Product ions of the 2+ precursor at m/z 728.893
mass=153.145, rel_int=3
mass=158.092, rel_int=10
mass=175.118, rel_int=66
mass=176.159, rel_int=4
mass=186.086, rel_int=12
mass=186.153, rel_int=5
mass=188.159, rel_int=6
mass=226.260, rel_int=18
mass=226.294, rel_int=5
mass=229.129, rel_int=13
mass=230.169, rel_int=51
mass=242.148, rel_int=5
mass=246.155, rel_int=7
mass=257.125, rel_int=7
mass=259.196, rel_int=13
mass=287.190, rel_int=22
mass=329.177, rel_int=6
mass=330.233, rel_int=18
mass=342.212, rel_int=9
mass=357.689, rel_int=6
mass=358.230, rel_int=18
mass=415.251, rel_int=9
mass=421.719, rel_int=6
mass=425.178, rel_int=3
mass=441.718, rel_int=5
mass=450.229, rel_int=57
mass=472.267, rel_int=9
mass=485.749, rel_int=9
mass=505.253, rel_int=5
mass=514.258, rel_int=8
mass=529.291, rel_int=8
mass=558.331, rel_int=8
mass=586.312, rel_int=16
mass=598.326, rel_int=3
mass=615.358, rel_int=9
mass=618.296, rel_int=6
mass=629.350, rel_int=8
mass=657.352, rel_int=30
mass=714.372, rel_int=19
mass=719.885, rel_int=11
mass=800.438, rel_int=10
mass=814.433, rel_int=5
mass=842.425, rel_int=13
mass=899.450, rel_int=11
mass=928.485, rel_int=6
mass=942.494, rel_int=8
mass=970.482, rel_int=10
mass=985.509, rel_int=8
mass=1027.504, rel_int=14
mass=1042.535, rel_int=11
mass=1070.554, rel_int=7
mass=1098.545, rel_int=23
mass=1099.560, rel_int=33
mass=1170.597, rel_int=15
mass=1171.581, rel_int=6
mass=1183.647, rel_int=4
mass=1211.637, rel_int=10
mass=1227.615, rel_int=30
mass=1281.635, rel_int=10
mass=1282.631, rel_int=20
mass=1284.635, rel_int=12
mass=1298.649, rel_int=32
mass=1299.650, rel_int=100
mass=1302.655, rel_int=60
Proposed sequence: (tmt)-GAGGGGAGQGAGALAR, probability 99%
Molecular formula: C56[13C]4H102N21[15N]O20
Calculated mass: 1455.7745 Da
Explained intensity: 56%
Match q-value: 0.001
Organism: Homo sapiens
Observed mass: 1455.771 Da
Annotation: 175.118 y1; 230.169 intact tag; 1099.560 y14; 657.352 b7; 1098.545 b13; 287.190 b1; 714.372 b8; 358.230 b2; 330.233 a2; 586.312 b6; 1170.597 y15; 1027.504 b12; 842.425 b9; 229.129 y2-NH3; 259.196 a1; 186.086 internal GQ; 899.450 b10; 1042.535 y13; 719.885 parent-H2O++; 1211.637 b14; 800.438 y9; 970.482 b11; 158.092 y1-NH3; 615.358 y7; 472.267 b4; 342.212 y3-NH3; 415.251 b3; 558.331 y6; 985.509 y12; 529.291 b5; 942.494 a11; 1070.554 a13; 257.125 internal AGQ; 246.155 y2; 928.485 y11; 814.433 a9; 242.148 internal GAL; 598.326 y7-NH3

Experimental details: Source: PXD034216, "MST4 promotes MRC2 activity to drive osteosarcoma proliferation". The biological source of the sample is Homo sapiens. Experimental condition: strain: SaOS-2; material: osteosarcoma cells; tmt mix: MST4 overexpression and empty vector control, three replicates each. Proteins were digested with trypsin. Setup: Orbitrap Fusion, HCD.